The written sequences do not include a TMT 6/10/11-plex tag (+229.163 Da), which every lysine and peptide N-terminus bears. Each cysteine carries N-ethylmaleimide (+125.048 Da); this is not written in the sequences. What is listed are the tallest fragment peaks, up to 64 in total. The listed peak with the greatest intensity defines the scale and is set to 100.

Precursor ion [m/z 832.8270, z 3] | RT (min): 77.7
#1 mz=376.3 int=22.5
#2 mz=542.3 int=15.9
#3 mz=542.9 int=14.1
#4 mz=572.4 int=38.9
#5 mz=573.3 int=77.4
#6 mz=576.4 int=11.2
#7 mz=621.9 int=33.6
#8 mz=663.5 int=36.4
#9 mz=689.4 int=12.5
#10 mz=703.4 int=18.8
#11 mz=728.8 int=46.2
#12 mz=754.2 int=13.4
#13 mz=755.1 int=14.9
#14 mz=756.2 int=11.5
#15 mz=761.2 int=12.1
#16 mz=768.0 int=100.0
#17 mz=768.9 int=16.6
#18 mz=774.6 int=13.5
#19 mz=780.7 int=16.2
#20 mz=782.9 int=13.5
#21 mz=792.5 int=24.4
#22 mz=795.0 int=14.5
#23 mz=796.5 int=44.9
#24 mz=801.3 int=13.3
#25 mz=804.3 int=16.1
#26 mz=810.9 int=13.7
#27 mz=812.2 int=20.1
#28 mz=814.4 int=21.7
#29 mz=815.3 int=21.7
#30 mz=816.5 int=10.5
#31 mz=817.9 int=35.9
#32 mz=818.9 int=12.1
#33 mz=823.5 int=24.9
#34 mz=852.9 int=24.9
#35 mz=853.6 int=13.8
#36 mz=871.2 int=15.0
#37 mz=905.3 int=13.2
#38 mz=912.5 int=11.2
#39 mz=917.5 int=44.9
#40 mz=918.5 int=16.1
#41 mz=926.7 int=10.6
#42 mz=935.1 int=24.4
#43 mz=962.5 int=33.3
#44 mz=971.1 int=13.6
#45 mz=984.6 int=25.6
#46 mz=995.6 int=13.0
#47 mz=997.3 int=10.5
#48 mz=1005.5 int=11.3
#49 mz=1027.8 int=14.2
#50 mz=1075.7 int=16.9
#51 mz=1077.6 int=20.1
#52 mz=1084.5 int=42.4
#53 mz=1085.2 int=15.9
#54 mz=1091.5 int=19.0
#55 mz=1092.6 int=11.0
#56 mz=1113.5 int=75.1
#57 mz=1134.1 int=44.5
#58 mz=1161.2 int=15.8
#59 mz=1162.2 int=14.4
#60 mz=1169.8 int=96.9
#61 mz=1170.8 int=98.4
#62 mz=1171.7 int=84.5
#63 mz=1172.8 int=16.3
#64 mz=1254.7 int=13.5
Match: VSIVQKEYEGLESSLK
Confidence in the match: 0.99
PTMs: only the fixed ones
Molecular formula: C104[13C]12H193N22[15N]3O34
Precursor mass error: +5.5 ppm
Intensity explained: 34%
Bonds covered: 12 of 15
Protein match: Melanoma inhibitory activity protein 2 (Mia2, Q91ZV0)
Protein's organism: Mus musculus
Measured neutral mass: 2495.459 Da
Order taken from the database: S2-I3, K6-E7, S14-L15
What each peak is:
376.3  y1
576.4  y3
621.9  b7(2+)
663.5  y4
703.4  b8(2+)
768.0  b9(2+)
792.5  y5
796.5  b10(2+)
852.9  b11(2+)
871.2  y11(2+)
905.3  y6
917.5  b12(2+)
935.1  y12(2+)
962.5  y7
984.6  y13(2+)
995.6  b14-H2O(2+)
1084.5  y15(2+)
1091.5  y8
1092.6  y8+i
1254.7  y9

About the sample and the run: Origin (species): Mus musculus. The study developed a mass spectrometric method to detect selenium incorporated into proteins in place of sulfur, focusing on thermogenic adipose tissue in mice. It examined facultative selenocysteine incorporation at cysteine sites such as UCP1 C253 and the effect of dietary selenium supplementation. Proteins were digested with trypsin. Measured on LTQ Orbitrap Velos (CID). Fragment m/z values are accurate only to about 0.5.